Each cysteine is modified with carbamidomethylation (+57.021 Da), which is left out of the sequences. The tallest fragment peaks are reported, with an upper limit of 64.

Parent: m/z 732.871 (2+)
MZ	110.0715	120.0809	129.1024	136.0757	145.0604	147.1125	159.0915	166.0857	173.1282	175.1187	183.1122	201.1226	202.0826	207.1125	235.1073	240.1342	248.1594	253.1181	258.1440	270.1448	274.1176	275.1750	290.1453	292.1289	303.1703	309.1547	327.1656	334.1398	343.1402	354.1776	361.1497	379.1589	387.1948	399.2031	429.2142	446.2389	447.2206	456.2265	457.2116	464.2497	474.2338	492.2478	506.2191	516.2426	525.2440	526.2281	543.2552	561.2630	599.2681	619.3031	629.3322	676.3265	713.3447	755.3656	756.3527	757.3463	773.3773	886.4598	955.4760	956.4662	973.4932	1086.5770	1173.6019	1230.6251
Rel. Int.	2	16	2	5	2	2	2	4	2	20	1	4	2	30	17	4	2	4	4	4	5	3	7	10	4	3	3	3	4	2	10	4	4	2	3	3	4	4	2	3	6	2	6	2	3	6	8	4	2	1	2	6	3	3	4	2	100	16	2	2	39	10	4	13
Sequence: SFGSLSLPGLSEDR 0.99
Elemental formula: C63H101N17O23
Calculated monoisotopic mass: 1463.7256 Da
Matched intensity: 80%
Bond coverage: 11 of 13
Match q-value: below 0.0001
Stretches of unproven order: S1-F2, S11-E12
Matched peaks: 120.0809 = imm(F), 145.0604 = int GS, 173.1282 = int SL-CO, 175.1187 = y1, 183.1122 = int SL-H2O, 201.1226 = int SL, 207.1125 = a2, 235.1073 = b2, 240.1342 = int GSL-H2O, 258.1440 = int GSL, 274.1176 = b3-H2O, 290.1453 = y2, 292.1289 = b3, 361.1497 = b4-H2O, 379.1589 = b4, 387.1948 = y7 2+, 464.2497 = a5, 474.2338 = b5-H2O, 492.2478 = b5, 506.2191 = y4, 561.2630 = b6-H2O, 599.2681 = int PGLSED, 619.3031 = y5, 676.3265 = y6, 755.3656 = y7-H2O, 756.3527 = y7-NH3, 773.3773 = y7, 886.4598 = y8, 955.4760 = y9-H2O, 956.4662 = y9-NH3, 973.4932 = y9, 1086.5770 = y10, 1173.6019 = y11, 1230.6251 = y12

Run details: Proteolytic enzyme: trypsin. The mass spectrometer used was Q Exactive, with HCD as the fragmentation method.